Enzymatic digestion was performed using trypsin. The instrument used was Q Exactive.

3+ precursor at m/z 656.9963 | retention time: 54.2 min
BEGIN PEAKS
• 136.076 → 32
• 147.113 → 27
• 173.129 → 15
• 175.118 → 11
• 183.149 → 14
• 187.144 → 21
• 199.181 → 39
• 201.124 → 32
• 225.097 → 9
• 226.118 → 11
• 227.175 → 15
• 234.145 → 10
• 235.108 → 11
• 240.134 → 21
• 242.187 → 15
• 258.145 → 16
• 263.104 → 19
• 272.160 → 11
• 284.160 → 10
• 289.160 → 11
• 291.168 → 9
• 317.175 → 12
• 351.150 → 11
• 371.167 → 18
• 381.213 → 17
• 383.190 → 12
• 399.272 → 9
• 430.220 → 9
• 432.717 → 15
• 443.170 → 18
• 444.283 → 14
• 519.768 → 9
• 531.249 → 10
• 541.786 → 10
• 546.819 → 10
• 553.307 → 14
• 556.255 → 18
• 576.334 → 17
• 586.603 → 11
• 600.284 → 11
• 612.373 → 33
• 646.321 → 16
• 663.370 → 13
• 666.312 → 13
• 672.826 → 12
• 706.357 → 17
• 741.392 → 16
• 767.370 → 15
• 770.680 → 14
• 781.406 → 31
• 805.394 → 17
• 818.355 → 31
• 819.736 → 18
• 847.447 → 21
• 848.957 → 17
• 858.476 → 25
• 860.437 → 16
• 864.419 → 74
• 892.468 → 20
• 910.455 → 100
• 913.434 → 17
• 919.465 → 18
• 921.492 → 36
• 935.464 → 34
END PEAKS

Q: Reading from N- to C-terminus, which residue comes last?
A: Lysine [K].

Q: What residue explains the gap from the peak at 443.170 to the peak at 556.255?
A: The spacing of 113.085 matches leucine or isoleucine (L/I), whose residue mass is 113.084.

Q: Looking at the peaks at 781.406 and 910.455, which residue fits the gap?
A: Spacing 129.049 -> glutamate (E), residue mass 129.043.

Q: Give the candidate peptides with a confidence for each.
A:
- MSSHIFDLKEGETLSFK	almost certain, 99%

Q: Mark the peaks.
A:
* 147.113 = y1
* 381.213 = y3
* 443.170 = b4
* 519.768 = y9++
* 556.255 = b5
* 781.406 = y7
* 818.355 = b7
* 910.455 = y8
* 913.434 = b8-H2O
* 919.465 = y16++